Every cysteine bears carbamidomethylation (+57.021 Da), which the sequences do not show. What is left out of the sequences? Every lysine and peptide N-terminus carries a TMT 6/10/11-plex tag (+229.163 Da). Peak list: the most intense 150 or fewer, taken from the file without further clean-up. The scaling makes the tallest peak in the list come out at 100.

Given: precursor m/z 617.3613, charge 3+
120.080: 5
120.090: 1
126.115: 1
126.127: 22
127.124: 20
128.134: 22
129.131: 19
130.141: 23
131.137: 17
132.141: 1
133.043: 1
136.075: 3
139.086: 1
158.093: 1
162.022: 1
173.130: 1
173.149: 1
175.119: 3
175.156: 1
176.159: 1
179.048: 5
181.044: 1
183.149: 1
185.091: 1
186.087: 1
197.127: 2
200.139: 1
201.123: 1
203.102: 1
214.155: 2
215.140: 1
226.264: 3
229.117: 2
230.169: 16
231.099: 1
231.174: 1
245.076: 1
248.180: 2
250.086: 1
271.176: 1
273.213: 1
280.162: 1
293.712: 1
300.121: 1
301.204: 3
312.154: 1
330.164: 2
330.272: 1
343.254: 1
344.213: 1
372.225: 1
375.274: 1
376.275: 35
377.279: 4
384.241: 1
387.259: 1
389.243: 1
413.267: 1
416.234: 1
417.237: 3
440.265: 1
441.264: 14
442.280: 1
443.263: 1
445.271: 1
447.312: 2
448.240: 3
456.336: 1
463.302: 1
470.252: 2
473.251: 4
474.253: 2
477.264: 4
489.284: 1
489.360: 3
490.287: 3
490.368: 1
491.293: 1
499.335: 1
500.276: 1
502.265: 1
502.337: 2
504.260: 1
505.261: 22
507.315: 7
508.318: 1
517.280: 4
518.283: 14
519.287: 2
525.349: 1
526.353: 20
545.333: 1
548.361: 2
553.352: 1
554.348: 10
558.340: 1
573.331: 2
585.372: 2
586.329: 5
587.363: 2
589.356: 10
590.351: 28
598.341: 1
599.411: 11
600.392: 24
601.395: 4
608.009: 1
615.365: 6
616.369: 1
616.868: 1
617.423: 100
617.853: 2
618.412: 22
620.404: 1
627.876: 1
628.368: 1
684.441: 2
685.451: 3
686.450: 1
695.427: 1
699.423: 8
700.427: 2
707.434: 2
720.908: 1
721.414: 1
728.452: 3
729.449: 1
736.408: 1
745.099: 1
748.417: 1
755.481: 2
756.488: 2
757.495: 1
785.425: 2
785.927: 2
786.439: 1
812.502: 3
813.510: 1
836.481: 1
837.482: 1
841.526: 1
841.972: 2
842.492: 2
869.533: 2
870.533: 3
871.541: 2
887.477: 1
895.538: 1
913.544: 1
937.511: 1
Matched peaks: reporter ion 126.115; reporter ion 126.127; reporter ion 127.124; reporter ion 128.134; reporter ion 129.131; reporter ion 130.141; reporter ion 131.137; reporter ion 13C 132.141; intact tag 230.169; intact tag 13C 231.174; b(1) 344.213; y(1) 376.275; y(1) 13C 377.279; b(2) 473.251; b(2) 13C 474.253; y(2)-NH3 490.287; y(2)-NH3 13C 491.293; y(2) 507.315; y(2) 13C 508.318; a(3) 558.340; b(3) 586.329; y(3) 620.404; b(4) 699.423; b(4) 13C 700.427; y(4) 707.434; b(5) 812.502; b(5) 13C 813.510; y(5) 836.481; b(6)-H2O 895.538; b(6) 913.544; y(6) 937.511
Candidate sequences: {"NELILTTESIMK": "firm"}
PTMs: only the fixed ones; Formula: C76[13C]8H146N16[15N]2O25S; Mass error: -0.8 ppm; Intensity explained: 34%; Bonds covered: 11 of 11; Protein: DNA-directed RNA polymerase III subunit RPC1 (POLR3A, O14802); Location: 943-954; Taxon: Homo sapiens; Measured neutral mass: 1849.062 Da

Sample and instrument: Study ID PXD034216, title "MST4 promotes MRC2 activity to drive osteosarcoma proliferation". Taxon: Homo sapiens. Recorded for this sample: strain: SaOS-2; material: osteosarcoma cells; tmt mix: MST4 overexpression and empty vector control, three replicates each. Enzyme: trypsin. Fragment spectra were generated by HCD and measured on Orbitrap Fusion.